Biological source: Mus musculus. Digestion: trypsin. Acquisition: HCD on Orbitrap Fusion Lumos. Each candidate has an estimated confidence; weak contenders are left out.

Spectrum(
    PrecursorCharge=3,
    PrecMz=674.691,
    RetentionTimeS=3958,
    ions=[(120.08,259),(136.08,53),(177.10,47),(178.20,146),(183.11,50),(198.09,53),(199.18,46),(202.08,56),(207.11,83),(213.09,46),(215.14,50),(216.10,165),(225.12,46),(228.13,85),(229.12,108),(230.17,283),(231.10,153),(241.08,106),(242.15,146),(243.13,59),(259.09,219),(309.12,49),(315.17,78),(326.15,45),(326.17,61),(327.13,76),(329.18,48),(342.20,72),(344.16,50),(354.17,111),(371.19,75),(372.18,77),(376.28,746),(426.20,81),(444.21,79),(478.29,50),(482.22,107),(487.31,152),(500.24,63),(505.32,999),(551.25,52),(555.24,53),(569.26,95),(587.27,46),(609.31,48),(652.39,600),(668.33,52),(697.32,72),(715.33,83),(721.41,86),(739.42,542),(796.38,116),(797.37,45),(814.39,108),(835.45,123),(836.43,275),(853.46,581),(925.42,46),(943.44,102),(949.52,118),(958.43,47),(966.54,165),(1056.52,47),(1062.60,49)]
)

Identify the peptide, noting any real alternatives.
EELQSQVELLNSFEK(+229.16) - 0.99

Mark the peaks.
- 376.28: y(1)
- 505.32: y(2)
- 652.39: y(3)
- 739.42: y(4)
- 853.46: y(5)
- 966.54: y(6)
- 259.09: b(2)
- 372.18: b(3)
- 500.24: b(4)
- 587.27: b(5)
- 715.33: b(6)
- 814.39: b(7)
- 943.44: b(8)
- 1056.52: b(9)
- 487.31: y(2)-H2O
- 721.41: y(4)-H2O
- 835.45: y(5)-H2O
- 836.43: y(5)-NH3
- 949.52: y(6)-NH3
- 1062.60: y(7)-NH3
- 241.08: b(2)-H2O
- 354.17: b(3)-H2O
- 482.22: b(4)-H2O
- 569.26: b(5)-H2O
- 697.32: b(6)-H2O
- 796.38: b(7)-H2O
- 797.37: b(7)-NH3
- 925.42: b(8)-H2O
- 231.10: a(2)
- 198.09: internal-QS-H2O
- 202.08: internal-NS
- 215.14: internal-EL-CO
- 216.10: internal-QS
- 225.12: internal-EL-H2O
- 228.13: internal-QV
- 229.12: internal-VE
- 242.15: internal-LQ
- 243.13: internal-EL
- 315.17: internal-SQV
- 326.15: internal-QSQ-H2O
- 329.18: internal-LQS
- 342.20: internal-VEL
- 344.16: internal-QSQ
- 371.19: internal-ELQ
- 444.21: internal-SQVE
- 120.08: F immonium
- 230.17: tag ion

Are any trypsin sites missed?
Zero missed sites.

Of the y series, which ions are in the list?
y1, y2, y3, y4, y5 and y6.

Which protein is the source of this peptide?
Tripeptidyl-peptidase 2 (Tpp2, Q64514), residues 172 to 186 (other genes whose proteins hold it: 2).

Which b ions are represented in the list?
b2, b3, b4, b5, b6, b7, b8 and b9.